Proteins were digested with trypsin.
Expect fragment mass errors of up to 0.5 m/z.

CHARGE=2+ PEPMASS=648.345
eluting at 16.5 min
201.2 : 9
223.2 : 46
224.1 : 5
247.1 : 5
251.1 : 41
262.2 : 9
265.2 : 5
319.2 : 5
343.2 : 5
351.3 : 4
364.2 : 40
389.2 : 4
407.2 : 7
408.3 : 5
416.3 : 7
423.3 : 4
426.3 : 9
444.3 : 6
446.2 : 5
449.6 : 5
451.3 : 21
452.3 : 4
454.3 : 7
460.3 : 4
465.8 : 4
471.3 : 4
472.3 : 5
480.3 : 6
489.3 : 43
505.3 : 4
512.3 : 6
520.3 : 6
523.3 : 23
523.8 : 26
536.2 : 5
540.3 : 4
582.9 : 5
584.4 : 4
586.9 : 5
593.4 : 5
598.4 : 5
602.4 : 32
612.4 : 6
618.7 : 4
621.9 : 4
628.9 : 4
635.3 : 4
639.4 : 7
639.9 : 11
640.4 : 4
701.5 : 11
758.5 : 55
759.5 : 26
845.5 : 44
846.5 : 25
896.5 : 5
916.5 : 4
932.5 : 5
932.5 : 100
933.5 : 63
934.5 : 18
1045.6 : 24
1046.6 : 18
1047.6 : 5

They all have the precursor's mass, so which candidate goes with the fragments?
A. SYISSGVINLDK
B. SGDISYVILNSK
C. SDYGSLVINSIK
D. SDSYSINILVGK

Option A, SYISSGVINLDK. Matches among the b and y ions: 14 for A, 1 for B, 2 for C and 2 for D.

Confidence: 99%
Assigned peaks:
- y9, 932.5
- y9 isotope, 933.5
- y7, 758.5
- a2, 223.2
- y8, 845.5
- y4, 489.3
- b2, 251.1
- b3, 364.2
- y5, 602.4
- y7 isotope, 759.5
- y8 isotope, 846.5
- y10, 1045.6
- y10++, 523.3
- b4, 451.3
- y10 isotope, 1046.6
- y6, 701.5
- y2, 262.2
- prec-H2O++, 639.4
- b5-H2O, 520.3
- y4-NH3, 472.3
- y6++, 351.3
- y5-H2O, 584.4
- b4 isotope, 452.3
- y4-H2O, 471.3